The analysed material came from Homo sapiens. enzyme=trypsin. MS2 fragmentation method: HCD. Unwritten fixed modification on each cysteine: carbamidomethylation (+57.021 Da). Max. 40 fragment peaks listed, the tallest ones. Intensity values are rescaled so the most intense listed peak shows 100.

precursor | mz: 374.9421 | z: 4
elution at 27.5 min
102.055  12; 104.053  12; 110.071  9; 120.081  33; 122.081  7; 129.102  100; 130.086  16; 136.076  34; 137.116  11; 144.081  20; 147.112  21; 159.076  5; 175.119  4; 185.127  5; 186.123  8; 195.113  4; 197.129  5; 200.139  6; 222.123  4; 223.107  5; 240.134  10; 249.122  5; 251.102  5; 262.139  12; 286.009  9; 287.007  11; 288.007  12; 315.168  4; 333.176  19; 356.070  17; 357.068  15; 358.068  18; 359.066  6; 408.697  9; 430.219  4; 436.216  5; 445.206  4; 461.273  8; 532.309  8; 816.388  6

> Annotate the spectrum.
| m/z | ion |
|---|---|
| 102.055 | a_1 |
| 104.053 | imm(M) |
| 120.081 | imm(F) |
| 129.102 | y_1-H2O |
| 130.086 | y_1-NH3 |
| 147.112 | y_1 |
| 240.134 | b_2-H2O |
| 262.139 | y_2 |
| 315.168 | b_3 |
| 333.176 | y_3 |
| 408.697 | b_7-H2O^2+ |
| 445.206 | y_8-H2O^2+ |
| 461.273 | y_4 |
| 532.309 | y_5 |
| 816.388 | b_7-H2O |

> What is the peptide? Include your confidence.
EKGKFEDMAKADK
ID confidence: 0.99
Not ruled out: none

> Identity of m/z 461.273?
The ion y_4 gives the peak at m/z 461.273; it corresponds to the last 4 residues (KADK), charge 1+.

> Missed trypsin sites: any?
Total missed: 3 (after K2, K4 and K10).

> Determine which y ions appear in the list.
y1, y2, y3, y4 and y5.

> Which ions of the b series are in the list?
b3.